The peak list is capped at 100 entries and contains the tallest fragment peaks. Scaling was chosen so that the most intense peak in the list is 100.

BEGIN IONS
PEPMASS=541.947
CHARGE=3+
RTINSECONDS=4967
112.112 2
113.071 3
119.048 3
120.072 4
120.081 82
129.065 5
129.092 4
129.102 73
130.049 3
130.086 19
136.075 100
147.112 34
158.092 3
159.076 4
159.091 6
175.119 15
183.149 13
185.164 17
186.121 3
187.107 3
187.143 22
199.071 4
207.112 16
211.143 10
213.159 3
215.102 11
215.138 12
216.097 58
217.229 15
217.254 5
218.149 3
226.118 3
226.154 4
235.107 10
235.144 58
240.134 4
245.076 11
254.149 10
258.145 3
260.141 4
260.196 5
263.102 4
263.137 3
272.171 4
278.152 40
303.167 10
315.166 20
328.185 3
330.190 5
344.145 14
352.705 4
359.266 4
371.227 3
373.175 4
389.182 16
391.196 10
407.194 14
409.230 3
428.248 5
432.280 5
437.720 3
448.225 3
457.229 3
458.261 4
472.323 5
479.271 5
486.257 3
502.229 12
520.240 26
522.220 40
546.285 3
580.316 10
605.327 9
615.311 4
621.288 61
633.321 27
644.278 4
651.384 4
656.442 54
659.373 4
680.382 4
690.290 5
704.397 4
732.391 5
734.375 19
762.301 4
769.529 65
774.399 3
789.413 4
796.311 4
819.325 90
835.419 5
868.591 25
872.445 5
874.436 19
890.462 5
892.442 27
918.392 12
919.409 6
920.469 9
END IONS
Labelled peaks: 147.11 = y1 +K, 278.15 = y2 +M, 407.19 = y3 +E, 522.22 = y4 +D, 621.29 = y5 +V, 734.38 = y6 +L, 835.42 = y7 +T, 892.44 = y8 +G, 263.10 = b2 +FD, 391.20 = b3 +K, 520.24 = b4 +E, 633.32 = b5 +I, 732.39 = b6 +V, 789.41 = b7 +G, 890.46 = b8 +T, 129.10 = y1-H2O, 130.09 = y1-NH3, 260.14 = y2-H2O, 389.18 = y3-H2O, 874.44 = y8-H2O, 437.72 = y8-H2O++, 502.23 = b4-H2O, 615.31 = b5-H2O, 872.45 = b8-H2O, 235.11 = a2, 605.33 = a5, 704.40 = a6, 240.13 = int(VGT-H2O), 258.15 = int(VGT), 328.19 = int(LVD), 344.15 = int(VDE), 371.23 = int(KEI), 457.23 = int(LVDE), 486.26 = int(DKEI), 120.08 = imm F
Peptide call: FDKEIVGTLVDEMK (almost certain, 99%)
Modified residues: none
Backbone bonds with an ion: 12 of 13
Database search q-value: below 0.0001
Order not shown by the fragments: F1-D2

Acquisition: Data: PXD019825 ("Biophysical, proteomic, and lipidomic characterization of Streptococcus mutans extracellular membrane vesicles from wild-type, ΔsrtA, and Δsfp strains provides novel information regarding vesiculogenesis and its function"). The sample is from Streptococcus mutans serotype C. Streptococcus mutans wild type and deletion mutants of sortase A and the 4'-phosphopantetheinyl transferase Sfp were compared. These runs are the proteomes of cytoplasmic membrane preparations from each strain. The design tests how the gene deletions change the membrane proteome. Recorded for this sample: material: cytoplasmic membrane; medium: Terleckyj defined medium; genotype: srtA deletion. For digestion, trypsin was used. Acquisition instrument: Q Exactive HF.